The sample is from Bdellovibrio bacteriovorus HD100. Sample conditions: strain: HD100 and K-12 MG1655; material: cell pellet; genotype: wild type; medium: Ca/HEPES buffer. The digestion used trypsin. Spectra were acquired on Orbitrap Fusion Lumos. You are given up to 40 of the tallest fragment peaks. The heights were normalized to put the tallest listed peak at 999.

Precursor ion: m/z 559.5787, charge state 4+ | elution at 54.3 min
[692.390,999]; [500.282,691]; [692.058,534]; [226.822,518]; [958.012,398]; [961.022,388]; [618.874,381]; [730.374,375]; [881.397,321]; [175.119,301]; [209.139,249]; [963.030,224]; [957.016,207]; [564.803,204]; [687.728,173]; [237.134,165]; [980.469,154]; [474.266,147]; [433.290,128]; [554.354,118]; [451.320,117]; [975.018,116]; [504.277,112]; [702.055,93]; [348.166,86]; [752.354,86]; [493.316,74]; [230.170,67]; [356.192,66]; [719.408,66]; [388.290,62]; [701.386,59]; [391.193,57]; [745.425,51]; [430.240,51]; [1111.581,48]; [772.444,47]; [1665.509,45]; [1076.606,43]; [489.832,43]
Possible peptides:
* (tmtpro)-QK(tmtpro)IEEIRPELSER (confidence 0.99)
Modified residues: a TMTpro tag on the N-terminus and a TMTpro tag on K2; Chemical formula: C85[13C]14H169N23[15N]4O30; Theoretical neutral mass: 2234.2880 Da; Error: -1.0 ppm; Explained intensity: 33%; Bond coverage: 8 of 12; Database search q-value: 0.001; Organism: Bdellovibrio bacteriovorus; Stretches of unproven order: Q1-K2, I6-R7, P8-E9, S11-E12
Assigned peaks: y8(2+) 500.282 | b5(2+) 618.874 | y6 730.374 | y1 175.119 | y9(2+) 564.803 | b12(3+) 687.728 | b2(2+) 433.290 | b4(2+) 554.354 | y4 504.277 | y3 391.193 | y9-NH3 1111.581 | b3(2+) 489.832